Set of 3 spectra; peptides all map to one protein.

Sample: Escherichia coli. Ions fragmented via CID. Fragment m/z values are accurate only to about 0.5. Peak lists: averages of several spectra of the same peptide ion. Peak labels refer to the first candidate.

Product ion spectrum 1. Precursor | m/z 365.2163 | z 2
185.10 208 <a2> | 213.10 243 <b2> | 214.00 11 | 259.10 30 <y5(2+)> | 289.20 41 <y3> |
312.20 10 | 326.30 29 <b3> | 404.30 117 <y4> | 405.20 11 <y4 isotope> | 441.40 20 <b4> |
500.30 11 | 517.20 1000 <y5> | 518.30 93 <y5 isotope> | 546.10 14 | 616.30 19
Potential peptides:
  LVIDGGR	99%

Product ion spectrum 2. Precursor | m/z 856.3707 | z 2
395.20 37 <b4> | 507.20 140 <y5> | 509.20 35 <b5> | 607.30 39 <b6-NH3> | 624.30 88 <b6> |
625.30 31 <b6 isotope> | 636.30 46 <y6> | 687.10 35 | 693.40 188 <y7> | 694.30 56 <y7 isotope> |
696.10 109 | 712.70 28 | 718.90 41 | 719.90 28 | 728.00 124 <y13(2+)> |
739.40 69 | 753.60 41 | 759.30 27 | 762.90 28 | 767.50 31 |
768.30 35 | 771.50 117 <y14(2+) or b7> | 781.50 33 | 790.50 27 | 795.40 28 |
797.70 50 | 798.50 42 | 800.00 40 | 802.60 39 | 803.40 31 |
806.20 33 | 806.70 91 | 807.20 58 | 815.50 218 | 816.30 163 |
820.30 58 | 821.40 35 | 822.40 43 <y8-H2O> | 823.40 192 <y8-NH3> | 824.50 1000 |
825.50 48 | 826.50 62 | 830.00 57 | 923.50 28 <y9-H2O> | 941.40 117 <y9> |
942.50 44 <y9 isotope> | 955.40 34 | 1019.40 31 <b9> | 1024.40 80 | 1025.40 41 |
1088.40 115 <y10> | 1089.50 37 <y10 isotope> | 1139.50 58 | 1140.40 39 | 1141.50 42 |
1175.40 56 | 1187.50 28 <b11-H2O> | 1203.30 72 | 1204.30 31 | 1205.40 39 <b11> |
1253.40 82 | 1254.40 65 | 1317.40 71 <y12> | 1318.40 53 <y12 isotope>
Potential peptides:
  LGSHNDM(+15.99)TFGEGTSSR	99%

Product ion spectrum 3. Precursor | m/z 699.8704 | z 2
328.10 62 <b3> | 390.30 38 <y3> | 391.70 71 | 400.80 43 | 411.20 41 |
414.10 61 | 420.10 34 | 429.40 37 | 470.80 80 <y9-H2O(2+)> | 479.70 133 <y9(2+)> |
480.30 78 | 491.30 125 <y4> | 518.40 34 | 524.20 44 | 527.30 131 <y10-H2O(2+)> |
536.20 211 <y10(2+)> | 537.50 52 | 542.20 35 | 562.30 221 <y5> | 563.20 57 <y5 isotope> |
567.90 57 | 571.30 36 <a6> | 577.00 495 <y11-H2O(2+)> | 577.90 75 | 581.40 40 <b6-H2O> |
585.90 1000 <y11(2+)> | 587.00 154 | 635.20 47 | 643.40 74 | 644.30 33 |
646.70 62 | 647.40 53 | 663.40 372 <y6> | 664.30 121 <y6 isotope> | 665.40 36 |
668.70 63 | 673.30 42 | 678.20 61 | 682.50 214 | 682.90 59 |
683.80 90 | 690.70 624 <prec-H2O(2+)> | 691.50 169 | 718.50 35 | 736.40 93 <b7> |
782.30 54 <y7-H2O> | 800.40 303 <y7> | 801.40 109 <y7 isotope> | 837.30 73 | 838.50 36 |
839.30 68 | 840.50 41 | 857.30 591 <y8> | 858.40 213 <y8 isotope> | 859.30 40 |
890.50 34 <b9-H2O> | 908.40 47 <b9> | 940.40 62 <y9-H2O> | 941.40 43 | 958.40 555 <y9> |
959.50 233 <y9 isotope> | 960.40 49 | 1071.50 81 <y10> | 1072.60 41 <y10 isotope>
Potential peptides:
  LDVLTGHTATNTR	99%

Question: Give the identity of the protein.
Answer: Antigen 43 (flu, P39180).

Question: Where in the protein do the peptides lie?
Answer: LDVLTGHTATNTR (349-361), LVIDGGR (627-633), LGSHNDMTFGEGTSSR (924-939).

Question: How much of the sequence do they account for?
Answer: 3% coverage, from 36 of 1039 residues.